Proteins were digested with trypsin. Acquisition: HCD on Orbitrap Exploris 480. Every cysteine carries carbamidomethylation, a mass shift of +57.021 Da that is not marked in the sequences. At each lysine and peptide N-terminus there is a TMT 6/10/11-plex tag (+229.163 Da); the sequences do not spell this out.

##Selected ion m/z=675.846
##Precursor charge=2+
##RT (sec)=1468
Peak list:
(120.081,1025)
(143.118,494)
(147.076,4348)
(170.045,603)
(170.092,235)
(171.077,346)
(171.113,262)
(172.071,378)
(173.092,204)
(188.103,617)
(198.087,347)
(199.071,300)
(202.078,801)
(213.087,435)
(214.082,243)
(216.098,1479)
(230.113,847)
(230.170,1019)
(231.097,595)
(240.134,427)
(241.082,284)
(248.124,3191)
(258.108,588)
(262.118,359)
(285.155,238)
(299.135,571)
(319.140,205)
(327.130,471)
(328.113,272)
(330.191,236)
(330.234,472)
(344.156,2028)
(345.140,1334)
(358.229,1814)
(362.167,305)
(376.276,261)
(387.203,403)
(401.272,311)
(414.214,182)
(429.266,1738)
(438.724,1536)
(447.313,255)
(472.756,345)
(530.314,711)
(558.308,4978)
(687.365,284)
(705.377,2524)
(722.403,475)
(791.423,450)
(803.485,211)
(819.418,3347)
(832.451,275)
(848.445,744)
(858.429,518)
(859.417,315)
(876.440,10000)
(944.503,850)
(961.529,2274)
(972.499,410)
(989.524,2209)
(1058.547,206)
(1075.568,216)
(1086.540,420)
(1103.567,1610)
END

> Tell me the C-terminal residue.
Q, that is, glutamine.

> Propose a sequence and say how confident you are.
QAEFNGINTQ (confidence 0.99)

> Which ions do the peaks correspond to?
147.076 = y1+, 248.124 = y2+, 362.167 = y3+, 358.229 = b1+, 429.266 = b2+, 558.308 = b3+, 705.377 = b4+, 819.418 = b5+, 876.440 = b6+, 989.524 = b7+, 1103.567 = b8+, 230.113 = y2-H2O+, 231.097 = y2-NH3+, 344.156 = y3-H2O+, 345.140 = y3-NH3+, 687.365 = b4-H2O+, 858.429 = b6-H2O+, 859.417 = b6-NH3+, 972.499 = b7-NH3+, 1086.540 = b8-NH3+, 330.234 = a1+, 401.272 = a2+, 530.314 = a3+, 791.423 = a5+, 848.445 = a6+, 961.529 = a7+, 1075.568 = a8+, 143.118 = int GI-CO, 171.113 = int GI, 172.071 = int NG, 188.103 = int NT-CO, 198.087 = int NT-H2O, 216.098 = int NT, 262.118 = int FN, 285.155 = int NGI, 319.140 = int FNG, 120.081 = imm. F, 230.170 = intact tag

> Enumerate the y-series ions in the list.
y1, y2 and y3.